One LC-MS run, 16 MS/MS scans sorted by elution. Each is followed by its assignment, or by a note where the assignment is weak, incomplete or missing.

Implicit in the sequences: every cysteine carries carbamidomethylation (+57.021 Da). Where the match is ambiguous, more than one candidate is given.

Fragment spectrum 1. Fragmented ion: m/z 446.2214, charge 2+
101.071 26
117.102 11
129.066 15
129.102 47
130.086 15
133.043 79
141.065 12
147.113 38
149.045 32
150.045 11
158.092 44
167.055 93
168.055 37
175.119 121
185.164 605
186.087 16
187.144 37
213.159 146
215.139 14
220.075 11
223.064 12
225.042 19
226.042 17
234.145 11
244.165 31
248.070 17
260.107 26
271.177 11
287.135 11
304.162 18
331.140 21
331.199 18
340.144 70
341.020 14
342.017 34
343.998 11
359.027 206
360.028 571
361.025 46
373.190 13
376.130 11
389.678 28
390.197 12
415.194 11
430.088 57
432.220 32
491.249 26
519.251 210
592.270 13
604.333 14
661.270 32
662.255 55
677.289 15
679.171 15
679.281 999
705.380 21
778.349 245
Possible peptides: {"IVCSQER": "high, 99%"}
Mass error: +0.3 ppm; Measured neutral mass: 890.428 Da
What each peak is: imm. Q = 101.071 | imm. C(cam) = 133.043 | y1-17 = 158.092 | y1 = 175.119 | a2 = 185.164 | b2 = 213.159 | int. CS-28 = 220.075 | int. CS = 248.070 | int. VC = 260.107 | y2-17 = 287.135 | y2 = 304.162 | y5-18^2+ = 331.140 | y5^2+ = 340.144 | b3 = 373.190 | int. CSQ = 376.130 | y6^2+ = 389.678 | y3-17 = 415.194 | y3 = 432.220 | y4 = 519.251 | y5-18 = 661.270 | y5-17 = 662.255 | y5 = 679.281 | y6 = 778.349

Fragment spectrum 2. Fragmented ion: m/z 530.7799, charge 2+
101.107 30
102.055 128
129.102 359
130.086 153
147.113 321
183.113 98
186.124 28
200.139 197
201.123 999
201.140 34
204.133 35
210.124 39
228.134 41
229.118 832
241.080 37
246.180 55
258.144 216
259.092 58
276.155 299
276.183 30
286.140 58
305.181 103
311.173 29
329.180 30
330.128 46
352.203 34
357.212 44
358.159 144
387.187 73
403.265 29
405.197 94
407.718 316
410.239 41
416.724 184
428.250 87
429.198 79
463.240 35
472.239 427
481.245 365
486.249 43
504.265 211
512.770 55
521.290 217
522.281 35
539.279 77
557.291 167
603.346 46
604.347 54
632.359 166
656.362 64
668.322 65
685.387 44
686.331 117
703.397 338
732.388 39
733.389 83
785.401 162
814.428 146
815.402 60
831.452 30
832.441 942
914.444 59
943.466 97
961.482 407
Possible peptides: {"VEEAKVEEK": "high, 99%"}
Mass error: +0.4 ppm; Measured neutral mass: 1059.545 Da
What each peak is: imm. K = 101.107 | imm. E = 102.055 | y1-18 = 129.102 | y1-17 = 130.086 | y1 = 147.113 | int. AK = 200.139 | a2 = 201.123 | b2 = 229.118 | int. EE-18 = 241.080 | y2-18 = 258.144 | int. EE = 259.092 | y2 = 276.155 | int. EAK-18 = 311.173 | int. EAK = 329.180 | int. EEA = 330.128 | y6^2+ = 352.203 | int. KVE = 357.212 | b3 = 358.159 | y3-18 = 387.187 | y3 = 405.197 | y7-18^2+ = 407.718 | y7^2+ = 416.724 | int. EAKV = 428.250 | b4 = 429.198 | y8-18^2+ = 472.239 | y8^2+ = 481.245 | y4 = 504.265 | b5-18 = 539.279 | b5 = 557.291 | y5 = 632.359 | b6 = 656.362 | y6-18 = 685.387 | y6 = 703.397 | b7 = 785.401 | y7-18 = 814.428 | y7 = 832.441 | b8 = 914.444 | y8-18 = 943.466 | y8 = 961.482
Probably co-isolated: QVVEAEAGKK, 2+, precursor 529.80. Ions: b2 = 228.134 | y4 = 403.265 | y6 = 603.346 | y7 = 732.388 | y8 = 831.452

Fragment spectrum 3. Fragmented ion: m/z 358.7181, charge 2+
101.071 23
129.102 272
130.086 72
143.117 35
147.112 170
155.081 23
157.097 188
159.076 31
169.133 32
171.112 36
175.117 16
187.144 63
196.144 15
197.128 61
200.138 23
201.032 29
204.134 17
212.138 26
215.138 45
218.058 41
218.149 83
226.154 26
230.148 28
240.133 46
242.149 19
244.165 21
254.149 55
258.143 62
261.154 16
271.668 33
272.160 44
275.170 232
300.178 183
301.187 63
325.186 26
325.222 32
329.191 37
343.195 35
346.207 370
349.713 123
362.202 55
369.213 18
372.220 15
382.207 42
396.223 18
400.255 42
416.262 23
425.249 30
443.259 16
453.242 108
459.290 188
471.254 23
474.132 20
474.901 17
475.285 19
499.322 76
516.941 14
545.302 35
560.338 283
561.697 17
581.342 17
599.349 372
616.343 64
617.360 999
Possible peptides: {"VGTLAGAK": "high, 99%"}
Mass error: -1.7 ppm; Measured neutral mass: 715.422 Da
What each peak is: a2 = 129.102 | y1-17 = 130.086 | y1 = 147.112 | b2 = 157.097 | int. GT = 159.076 | int. TL-28 = 187.144 | int. TL-18 = 197.128 | y2-18 = 200.138 | int. TL = 215.138 | y2 = 218.149 | y5^2+ = 230.148 | b3-18 = 240.133 | int. LAG = 242.149 | b3 = 258.143 | y6-18^2+ = 271.668 | y6-17^2+ = 272.160 | y3 = 275.170 | y7-18^2+ = 300.178 | int. GTLA = 343.195 | y4 = 346.207 | precursor-18^2+ = 349.713 | y5 = 459.290 | y6 = 560.338 | y7-18 = 599.349 | y7 = 617.360

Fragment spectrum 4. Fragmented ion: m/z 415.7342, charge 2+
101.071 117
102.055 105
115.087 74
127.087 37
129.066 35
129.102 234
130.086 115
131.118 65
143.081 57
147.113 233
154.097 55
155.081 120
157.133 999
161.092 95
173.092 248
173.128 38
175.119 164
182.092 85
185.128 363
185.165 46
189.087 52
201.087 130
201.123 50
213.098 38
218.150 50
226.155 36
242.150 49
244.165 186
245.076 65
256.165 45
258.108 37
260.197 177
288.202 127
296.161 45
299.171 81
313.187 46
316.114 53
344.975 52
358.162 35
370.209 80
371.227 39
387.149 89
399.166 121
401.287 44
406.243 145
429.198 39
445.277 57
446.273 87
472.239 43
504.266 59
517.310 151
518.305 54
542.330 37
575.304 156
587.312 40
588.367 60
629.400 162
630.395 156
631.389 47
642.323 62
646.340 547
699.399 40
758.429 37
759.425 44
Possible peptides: {"ALAADELK": "high, 99%"}
Mass error: -0.8 ppm; Measured neutral mass: 829.454 Da
What each peak is: imm. E = 102.055 | y1-18 = 129.102 | y1-17 = 130.086 | y1 = 147.113 | a2 = 157.133 | b2 = 185.128 | b3 = 256.165 | int. AAD = 258.108 | y2 = 260.197 | int. ADE = 316.114 | int. DEL = 358.162 | y3-18 = 371.227 | int. AADE = 387.149 | int. ADEL = 429.198 | y4 = 504.266 | y5 = 575.304 | y6 = 646.340 | y7 = 759.425

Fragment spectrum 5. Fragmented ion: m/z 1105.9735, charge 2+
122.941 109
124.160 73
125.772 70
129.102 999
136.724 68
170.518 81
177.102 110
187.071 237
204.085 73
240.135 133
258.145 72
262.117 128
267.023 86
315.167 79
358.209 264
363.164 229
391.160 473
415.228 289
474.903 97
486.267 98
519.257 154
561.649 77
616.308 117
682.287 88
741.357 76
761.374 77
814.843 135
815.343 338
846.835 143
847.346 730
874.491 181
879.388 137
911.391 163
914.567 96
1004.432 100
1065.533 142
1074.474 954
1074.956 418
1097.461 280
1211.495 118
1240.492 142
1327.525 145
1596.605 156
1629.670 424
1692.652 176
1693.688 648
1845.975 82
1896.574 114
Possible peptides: {"GFGEKPPGDDDM(ox)GMSTSAGPGGK": "low, 45%", "GFGEKPPGDDDMGM(ox)STSAGPGGK": "low, 40%"}
Measured neutral mass: 2209.932 Da
What each peak is, taking the likeliest candidate: y1-18 = 129.102 | a2 = 177.102 | b3 = 262.117 | int. GEK = 315.167 | y4 = 358.209 | a4 = 363.164 | b4 = 391.160 | y5 = 415.228 | y6 = 486.267 | b5 = 519.257 | b6 = 616.308 | y9 = 761.374 | y18-64^2+ = 814.843 | y18^2+ = 846.835 | precursor-17^2+ = 1097.461 | y13 = 1211.495 | y18 = 1692.652

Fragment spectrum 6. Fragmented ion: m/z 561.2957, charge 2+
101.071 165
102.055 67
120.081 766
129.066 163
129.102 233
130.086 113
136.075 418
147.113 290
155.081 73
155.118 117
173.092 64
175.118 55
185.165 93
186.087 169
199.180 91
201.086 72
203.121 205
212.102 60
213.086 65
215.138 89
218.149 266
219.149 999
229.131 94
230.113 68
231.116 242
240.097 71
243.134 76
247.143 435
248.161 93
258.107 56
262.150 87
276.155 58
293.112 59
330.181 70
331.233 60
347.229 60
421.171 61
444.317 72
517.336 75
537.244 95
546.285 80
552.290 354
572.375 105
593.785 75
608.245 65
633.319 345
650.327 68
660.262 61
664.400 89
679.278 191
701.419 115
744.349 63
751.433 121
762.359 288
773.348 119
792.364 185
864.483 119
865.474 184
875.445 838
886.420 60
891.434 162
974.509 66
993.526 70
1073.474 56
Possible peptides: {"FVLESGNVEK": "high, 99%"}
Mass error: +0.4 ppm; Measured neutral mass: 1120.577 Da
What each peak is: imm. E = 102.055 | imm. F = 120.081 | y1-18 = 129.102 | y1-17 = 130.086 | y1 = 147.113 | int. LE-28 = 215.138 | a2 = 219.149 | b2-18 = 229.131 | int. LE = 243.134 | b2 = 247.143 | y2 = 276.155 | y5 = 546.285 | precursor-18^2+ = 552.290 | b6 = 633.319 | y7-18 = 744.349 | y7 = 762.359 | y8 = 875.445 | y9 = 974.509

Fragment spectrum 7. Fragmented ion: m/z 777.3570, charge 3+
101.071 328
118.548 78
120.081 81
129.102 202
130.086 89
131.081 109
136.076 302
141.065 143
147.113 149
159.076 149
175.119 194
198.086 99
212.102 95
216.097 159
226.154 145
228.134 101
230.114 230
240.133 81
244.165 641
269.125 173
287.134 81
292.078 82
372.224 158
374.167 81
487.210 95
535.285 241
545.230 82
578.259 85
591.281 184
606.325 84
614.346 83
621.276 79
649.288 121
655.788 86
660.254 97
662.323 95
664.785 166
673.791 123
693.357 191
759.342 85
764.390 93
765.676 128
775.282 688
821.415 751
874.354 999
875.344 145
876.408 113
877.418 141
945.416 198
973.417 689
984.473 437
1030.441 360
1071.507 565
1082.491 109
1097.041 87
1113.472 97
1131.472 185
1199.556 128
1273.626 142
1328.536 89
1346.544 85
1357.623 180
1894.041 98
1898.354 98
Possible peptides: {"RTDGDDDVVGTQSYGASAYGAPK": "high, 99%"}
Mass error: +1.4 ppm; Measured neutral mass: 2329.049 Da
What each peak is: imm. Q = 101.071 | y1-18 = 129.102 | y1-17 = 130.086 | int. GT-28 = 131.081 | imm. Y = 136.076 | int. GT-18 = 141.065 | y1 = 147.113 | int. GT = 159.076 | int. QS-18 = 198.086 | int. TQ-18 = 212.102 | int. QS = 216.097 | y2-18 = 226.154 | int. TQ = 230.114 | y2 = 244.165 | int. GTQ-18 = 269.125 | int. GTQ = 287.134 | y4 = 372.224 | int. GTQS = 374.167 | b9^2+ = 487.210 | y5 = 535.285 | b5 = 545.230 | y12-18^2+ = 591.281 | y6 = 606.325 | b12-18^2+ = 621.276 | b6 = 660.254 | b13-18^2+ = 664.785 | b13^2+ = 673.791 | y7 = 693.357 | y8 = 764.390 | b7 = 775.282 | y9 = 821.415 | b8 = 874.354 | b9 = 973.417 | y10 = 984.473 | b10 = 1030.441 | y11 = 1071.507 | b11-18 = 1113.472 | b11 = 1131.472 | y12 = 1199.556 | y14 = 1357.623

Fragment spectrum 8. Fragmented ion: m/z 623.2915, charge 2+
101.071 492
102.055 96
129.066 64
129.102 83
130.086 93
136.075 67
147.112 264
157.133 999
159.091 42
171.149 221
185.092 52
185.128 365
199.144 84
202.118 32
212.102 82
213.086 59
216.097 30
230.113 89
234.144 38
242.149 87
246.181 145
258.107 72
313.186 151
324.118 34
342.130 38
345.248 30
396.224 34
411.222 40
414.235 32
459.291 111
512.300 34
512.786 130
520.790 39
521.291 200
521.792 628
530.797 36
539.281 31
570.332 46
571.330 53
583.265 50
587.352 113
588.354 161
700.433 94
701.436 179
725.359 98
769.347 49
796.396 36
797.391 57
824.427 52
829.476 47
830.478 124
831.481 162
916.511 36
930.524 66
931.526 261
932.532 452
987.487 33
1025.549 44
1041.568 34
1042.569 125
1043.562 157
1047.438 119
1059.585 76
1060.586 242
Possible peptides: {"VVDYWAYDSK": "fairly high, 90%"}
Mass error: -2.3 ppm; Measured neutral mass: 1244.568 Da
What each peak is: y1-18 = 129.102 | y1-17 = 130.086 | imm. Y = 136.075 | y1 = 147.112 | imm. W = 159.091 | a2 = 171.149 | b2 = 199.144 | y2 = 234.144 | y5 = 583.265 | y6 = 769.347 | y8 = 1047.438
Probably co-isolated: AIQTEIQNVVK, 2+, precursor 621.86. Ions: b2 = 185.128 | y2 = 246.181 | b3 = 313.186 | y3 = 345.248 | b4 = 414.235 | y4 = 459.291 | y5 = 587.352 | y6 = 700.433 | y7 = 829.476 | y8 = 930.524

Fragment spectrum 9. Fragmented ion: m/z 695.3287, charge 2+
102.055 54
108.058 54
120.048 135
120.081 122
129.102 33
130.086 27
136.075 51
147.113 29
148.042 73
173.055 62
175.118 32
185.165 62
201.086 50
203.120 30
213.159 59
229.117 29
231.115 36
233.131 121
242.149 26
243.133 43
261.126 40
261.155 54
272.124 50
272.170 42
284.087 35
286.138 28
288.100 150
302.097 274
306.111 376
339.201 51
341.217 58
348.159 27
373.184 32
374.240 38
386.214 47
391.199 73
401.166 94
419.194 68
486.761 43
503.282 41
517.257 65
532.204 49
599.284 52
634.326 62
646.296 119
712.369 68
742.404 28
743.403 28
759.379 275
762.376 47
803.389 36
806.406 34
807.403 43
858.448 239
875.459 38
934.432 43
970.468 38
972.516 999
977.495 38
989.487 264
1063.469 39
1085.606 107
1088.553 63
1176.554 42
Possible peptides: {"DGEVMVIEMNPR": "high, 99%"}
Mass error: +0.0 ppm; Measured neutral mass: 1388.643 Da
What each peak is: imm. E = 102.055 | b2 = 173.055 | y1 = 175.118 | y2 = 272.170 | b3-18 = 284.087 | int. GEV = 286.138 | b3 = 302.097 | y3 = 386.214 | b4 = 401.166 | y4 = 517.257 | b5 = 532.204 | y5 = 646.296 | y6 = 759.379 | y7 = 858.448 | y8 = 989.487 | y9 = 1088.553
Probably co-isolated: ASM(ox)IPLQMELGGK, 2+, precursor 695.86. Ions: y1 = 147.113 | y3 = 261.155 | b3 = 306.111 | y4 = 374.240 | b4 = 419.194 | y5 = 503.282 | y7 = 762.376 | y8 = 875.459 | y9 = 972.516 | y10 = 1085.606

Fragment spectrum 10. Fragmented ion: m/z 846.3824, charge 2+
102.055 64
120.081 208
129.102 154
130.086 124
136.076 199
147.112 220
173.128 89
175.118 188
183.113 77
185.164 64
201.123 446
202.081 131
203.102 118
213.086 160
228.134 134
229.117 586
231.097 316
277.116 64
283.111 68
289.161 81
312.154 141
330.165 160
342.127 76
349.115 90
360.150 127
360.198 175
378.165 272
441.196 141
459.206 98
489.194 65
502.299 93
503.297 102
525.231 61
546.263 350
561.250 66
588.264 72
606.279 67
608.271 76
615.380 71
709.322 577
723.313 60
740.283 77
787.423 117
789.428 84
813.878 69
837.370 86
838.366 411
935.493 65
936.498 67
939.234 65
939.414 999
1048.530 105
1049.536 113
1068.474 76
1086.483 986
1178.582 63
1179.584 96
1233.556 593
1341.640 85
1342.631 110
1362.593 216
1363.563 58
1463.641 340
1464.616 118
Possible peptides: {"VETEFFTEYGEANR": "high, 99%"}
Mass error: +1.6 ppm; Measured neutral mass: 1690.750 Da
What each peak is: imm. E = 102.055 | imm. F = 120.081 | imm. Y = 136.076 | y1 = 175.118 | a2 = 201.123 | int. ET-28 = 203.102 | int. ET-18 = 213.086 | b2 = 229.117 | int. ET = 231.097 | int. EF = 277.116 | y2 = 289.161 | b3-18 = 312.154 | b3 = 330.165 | y3 = 360.198 | int. TEF = 378.165 | b4-18 = 441.196 | b4 = 459.206 | int. TEFF = 525.231 | y5 = 546.263 | b5-18 = 588.264 | b5 = 606.279 | y10-18^2+ = 608.271 | y6 = 709.322 | y12-18^2+ = 723.313 | precursor-18^2+ = 837.370 | y7 = 838.366 | y8 = 939.414 | y9-18 = 1068.474 | y9 = 1086.483 | y10 = 1233.556 | y11 = 1362.593 | y12 = 1463.641

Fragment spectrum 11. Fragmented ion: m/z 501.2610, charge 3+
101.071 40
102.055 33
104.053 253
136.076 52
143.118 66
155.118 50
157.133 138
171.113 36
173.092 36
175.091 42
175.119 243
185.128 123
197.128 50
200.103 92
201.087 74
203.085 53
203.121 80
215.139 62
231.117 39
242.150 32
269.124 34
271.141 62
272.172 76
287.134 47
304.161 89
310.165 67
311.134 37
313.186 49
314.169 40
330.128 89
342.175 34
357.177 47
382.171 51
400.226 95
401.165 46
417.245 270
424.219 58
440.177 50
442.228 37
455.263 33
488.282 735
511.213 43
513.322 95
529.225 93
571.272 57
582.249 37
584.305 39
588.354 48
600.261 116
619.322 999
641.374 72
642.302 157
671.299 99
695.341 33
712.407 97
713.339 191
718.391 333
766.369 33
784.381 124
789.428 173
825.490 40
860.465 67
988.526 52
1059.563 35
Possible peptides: {"IAEEAGAAAVMALER": "high, 99%"}
Mass error: +0.4 ppm; Measured neutral mass: 1500.761 Da
What each peak is: imm. E = 102.055 | imm. M = 104.053 | int. AV-28 = 143.118 | a2 = 157.133 | int. AV = 171.113 | int. AE-28 = 173.092 | int. MA-28 = 175.091 | y1 = 175.119 | b2 = 185.128 | int. AGA = 200.103 | int. AE = 201.087 | int. MA = 203.085 | int. VM-28 = 203.121 | int. VM = 231.117 | int. AAV = 242.150 | int. AGAA = 271.141 | y2-17 = 287.134 | y2 = 304.161 | y5^2+ = 310.165 | int. AAAV = 313.186 | b3 = 314.169 | int. AEE = 330.128 | int. AEEA = 401.165 | y3 = 417.245 | y4 = 488.282 | b6 = 571.272 | y5 = 619.322 | b8-18 = 695.341 | b8 = 713.339 | y6 = 718.391 | b9-18 = 766.369 | b9 = 784.381 | y7 = 789.428 | y8 = 860.465 | y10 = 988.526 | y11 = 1059.563
Probably co-isolated: EIAQYALAQIQPR, 3+, precursor 500.94. Ions: y2 = 272.172 | y3 = 400.226 | b4 = 442.228 | y5 = 641.374 | y6 = 712.407 | y7 = 825.490

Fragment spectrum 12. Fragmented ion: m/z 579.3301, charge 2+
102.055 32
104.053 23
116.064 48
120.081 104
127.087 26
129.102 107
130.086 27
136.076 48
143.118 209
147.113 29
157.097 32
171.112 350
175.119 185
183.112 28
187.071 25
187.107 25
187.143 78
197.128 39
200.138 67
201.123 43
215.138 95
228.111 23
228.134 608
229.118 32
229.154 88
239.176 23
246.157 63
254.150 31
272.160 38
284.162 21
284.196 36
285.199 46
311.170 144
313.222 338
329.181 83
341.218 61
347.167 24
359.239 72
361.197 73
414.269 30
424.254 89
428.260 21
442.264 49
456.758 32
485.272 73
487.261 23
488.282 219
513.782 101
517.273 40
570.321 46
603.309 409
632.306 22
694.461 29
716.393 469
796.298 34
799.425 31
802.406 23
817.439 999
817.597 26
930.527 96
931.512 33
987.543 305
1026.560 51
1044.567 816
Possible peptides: {"IGGLTLDELAR": "high, 99%"}
Mass error: +0.4 ppm; Measured neutral mass: 1156.646 Da
What each peak is: imm. E = 102.055 | a2 = 143.118 | b2 = 171.112 | y1 = 175.119 | int. LT-28 = 187.143 | int. LT-18 = 197.128 | a3 = 200.138 | int. LD-28 = 201.123 | int. LT = 215.138 | b3 = 228.134 | int. LD = 229.118 | y2 = 246.157 | int. GLT-18 = 254.150 | int. GLT = 272.160 | a4 = 313.222 | int. GGLT = 329.181 | b4 = 341.218 | y3 = 359.239 | a5 = 414.269 | b5-18 = 424.254 | b5 = 442.264 | y8-18^2+ = 456.758 | y9-18^2+ = 485.272 | y4 = 488.282 | y10-18^2+ = 513.782 | precursor-18^2+ = 570.321 | y5 = 603.309 | y6 = 716.393 | b8 = 799.425 | y7 = 817.439 | y8 = 930.527 | y9 = 987.543 | y10-18 = 1026.560 | y10 = 1044.567

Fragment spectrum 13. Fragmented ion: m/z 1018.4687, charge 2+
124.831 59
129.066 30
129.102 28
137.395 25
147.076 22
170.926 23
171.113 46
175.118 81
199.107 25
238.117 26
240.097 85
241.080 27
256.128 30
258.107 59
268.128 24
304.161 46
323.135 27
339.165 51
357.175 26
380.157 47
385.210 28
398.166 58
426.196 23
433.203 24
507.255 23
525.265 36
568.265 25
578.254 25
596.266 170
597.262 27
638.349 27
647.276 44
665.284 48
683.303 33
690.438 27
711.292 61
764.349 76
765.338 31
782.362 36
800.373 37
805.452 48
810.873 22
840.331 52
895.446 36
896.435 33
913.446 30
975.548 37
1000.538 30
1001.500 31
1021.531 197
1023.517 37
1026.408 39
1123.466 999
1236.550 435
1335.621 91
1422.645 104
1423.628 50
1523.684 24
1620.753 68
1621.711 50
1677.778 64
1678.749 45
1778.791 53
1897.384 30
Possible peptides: {"EQTGPTSVLPWEDYEER": "high, 99%"}
Mass error: +2.8 ppm; Measured neutral mass: 2034.923 Da
What each peak is: int. PT-28 = 171.113 | y1 = 175.118 | int. PT = 199.107 | int. TGP-18 = 238.117 | b2-18 = 240.097 | b2-17 = 241.080 | int. TGP = 256.128 | b2 = 258.107 | y2 = 304.161 | int. TGPT = 357.175 | int. PTSV = 385.210 | b4-18 = 398.166 | y3 = 433.203 | y4-18 = 578.254 | y4 = 596.266 | b7-18 = 683.303 | y5 = 711.292 | b8-18 = 782.362 | b8 = 800.373 | y13^2+ = 810.873 | y6 = 840.331 | b9-18 = 895.446 | b9-17 = 896.435 | b9 = 913.446 | y7 = 1026.408 | y8 = 1123.466 | y9 = 1236.550 | y10 = 1335.621 | y11 = 1422.645 | b13-17 = 1423.628 | y12 = 1523.684 | y13 = 1620.753 | y14 = 1677.778 | y15 = 1778.791

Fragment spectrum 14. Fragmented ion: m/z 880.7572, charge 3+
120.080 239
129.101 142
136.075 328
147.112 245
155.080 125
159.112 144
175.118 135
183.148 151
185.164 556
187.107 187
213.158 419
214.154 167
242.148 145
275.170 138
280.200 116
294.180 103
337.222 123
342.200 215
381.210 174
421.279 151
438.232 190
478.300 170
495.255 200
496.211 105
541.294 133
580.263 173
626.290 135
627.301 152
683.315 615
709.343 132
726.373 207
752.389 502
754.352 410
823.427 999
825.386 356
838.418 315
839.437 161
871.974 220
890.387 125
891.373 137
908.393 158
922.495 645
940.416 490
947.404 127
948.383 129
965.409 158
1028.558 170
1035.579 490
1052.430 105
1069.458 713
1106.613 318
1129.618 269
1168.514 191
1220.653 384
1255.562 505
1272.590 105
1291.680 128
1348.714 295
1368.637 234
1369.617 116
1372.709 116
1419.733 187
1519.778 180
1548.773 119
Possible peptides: {"VDYDNSTLGPPILSVEDAAGMNSFK": "high, 99%"}
Mass error: +2.8 ppm; Measured neutral mass: 2639.250 Da
What each peak is: imm. F = 120.080 | y1-18 = 129.101 | imm. Y = 136.075 | y1 = 147.112 | int. GP = 155.080 | a2 = 187.107 | y2 = 294.180 | y3 = 381.210 | int. PPIL = 421.279 | y4 = 495.255 | y5 = 626.290 | y6 = 683.315 | y7 = 754.352 | y8 = 825.386 | y16^2+ = 838.418 | b8-18 = 890.387 | b8-17 = 891.373 | b8 = 908.393 | y9 = 940.416 | b9-18 = 947.404 | b9-17 = 948.383 | b9 = 965.409 | y10-17 = 1052.430 | y10 = 1069.458 | y11 = 1168.514 | y12 = 1255.562 | b12 = 1272.590 | y13 = 1368.637
Probably co-isolated: VIEAGANALVAGSAVYGAK, 2+, precursor 880.98. Ions: b2 = 213.158 | y3 = 275.170 | b3 = 342.200 | y4 = 438.232 | b6 = 541.294 | b8 = 726.373 | y8 = 752.389 | y9 = 823.427 | y10 = 922.495 | y11 = 1035.579 | y12 = 1106.613 | y13 = 1220.653 | y15 = 1348.714

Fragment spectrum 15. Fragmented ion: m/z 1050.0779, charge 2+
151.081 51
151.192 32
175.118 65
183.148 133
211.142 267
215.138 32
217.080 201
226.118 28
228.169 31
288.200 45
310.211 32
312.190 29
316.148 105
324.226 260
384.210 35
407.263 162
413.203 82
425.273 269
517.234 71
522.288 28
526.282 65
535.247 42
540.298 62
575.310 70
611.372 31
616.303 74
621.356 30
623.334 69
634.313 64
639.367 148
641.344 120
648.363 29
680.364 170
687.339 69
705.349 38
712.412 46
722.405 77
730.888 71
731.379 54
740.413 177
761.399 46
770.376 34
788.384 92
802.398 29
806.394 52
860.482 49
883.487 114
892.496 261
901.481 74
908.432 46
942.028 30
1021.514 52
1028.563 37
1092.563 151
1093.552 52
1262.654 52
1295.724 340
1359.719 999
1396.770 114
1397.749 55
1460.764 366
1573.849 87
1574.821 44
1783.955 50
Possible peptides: {"SEVPLLTPGIAIM(ox)SVGTEIR": "high, 99%"}
Mass error: +3.3 ppm; Measured neutral mass: 2098.141 Da
What each peak is: y1 = 175.118 | int. PL-28 = 183.148 | int. PL = 211.142 | int. LT = 215.138 | b2 = 217.080 | y2 = 288.200 | int. VPL = 310.211 | int. LTP = 312.190 | b3 = 316.148 | int. PLL = 324.226 | b4 = 413.203 | int. PLLT = 425.273 | b5 = 526.282 | y5 = 575.310 | a6 = 611.372 | b6-18 = 621.356 | b6 = 639.367 | y13-64^2+ = 648.363 | y13^2+ = 680.364 | b7-18 = 722.405 | y14^2+ = 730.888 | b7 = 740.413 | y17-18^2+ = 883.487 | y17^2+ = 892.496 | y18^2+ = 942.028 | y10-64 = 1028.563 | y10 = 1092.563 | y13-64 = 1295.724 | y13 = 1359.719 | y14-64 = 1396.770 | y14 = 1460.764 | y15 = 1573.849

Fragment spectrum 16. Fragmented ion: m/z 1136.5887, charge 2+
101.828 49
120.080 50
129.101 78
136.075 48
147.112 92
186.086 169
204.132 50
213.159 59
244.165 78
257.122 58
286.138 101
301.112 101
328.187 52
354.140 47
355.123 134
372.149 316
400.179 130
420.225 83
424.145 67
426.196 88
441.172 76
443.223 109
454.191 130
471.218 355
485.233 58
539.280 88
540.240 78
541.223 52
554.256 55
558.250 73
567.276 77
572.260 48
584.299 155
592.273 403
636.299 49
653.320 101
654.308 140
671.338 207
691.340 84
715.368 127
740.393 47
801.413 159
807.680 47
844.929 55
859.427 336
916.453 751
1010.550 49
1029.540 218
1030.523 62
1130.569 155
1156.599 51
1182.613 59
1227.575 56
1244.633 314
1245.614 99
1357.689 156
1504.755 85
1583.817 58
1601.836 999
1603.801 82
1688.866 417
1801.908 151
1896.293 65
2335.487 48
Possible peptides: {"ANADVLSPFLNTLGPAVGDCLK": "high, 98%"}
Mass error: +2.6 ppm; Measured neutral mass: 2271.163 Da
What each peak is: imm. F = 120.080 | y1-18 = 129.101 | y1 = 147.112 | b2 = 186.086 | int. VL = 213.159 | b3 = 257.122 | int. ADV = 286.138 | int. NAD = 301.112 | int. DVL = 328.187 | b4-18 = 354.140 | b4-17 = 355.123 | b4 = 372.149 | int. NADV = 400.179 | y3 = 420.225 | a5 = 443.223 | b5-17 = 454.191 | b5 = 471.218 | b6-17 = 567.276 | b6 = 584.299 | y5 = 592.273 | b7-18 = 653.320 | b7-17 = 654.308 | b7 = 671.338 | y6 = 691.340 | y15^2+ = 801.413 | y16^2+ = 844.929 | y8 = 859.427 | y9 = 916.453 | y10 = 1029.540 | y11 = 1130.569 | y12-17 = 1227.575 | y12 = 1244.633 | y13 = 1357.689 | y14 = 1504.755 | y15-18 = 1583.817 | y15 = 1601.836 | y16 = 1688.866 | y17 = 1801.908

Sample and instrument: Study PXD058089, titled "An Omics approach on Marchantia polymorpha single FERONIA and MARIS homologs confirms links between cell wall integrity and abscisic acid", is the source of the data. The sample was obtained from Marchantia polymorpha. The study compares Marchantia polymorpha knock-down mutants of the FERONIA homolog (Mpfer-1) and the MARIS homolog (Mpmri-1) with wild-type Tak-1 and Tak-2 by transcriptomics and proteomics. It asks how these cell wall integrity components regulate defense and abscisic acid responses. Sample details: run type: fraction series; material: thallus with rhizoids; pooled conditions: Tak-1, Tak-2, Mpfer-1, Mpmri-1; extract: strong cation exchange fractionation; fraction: SCX fraction 5. Peptides were produced with trypsin as the protease. Fragmentation: HCD; instrument: Q Exactive Plus.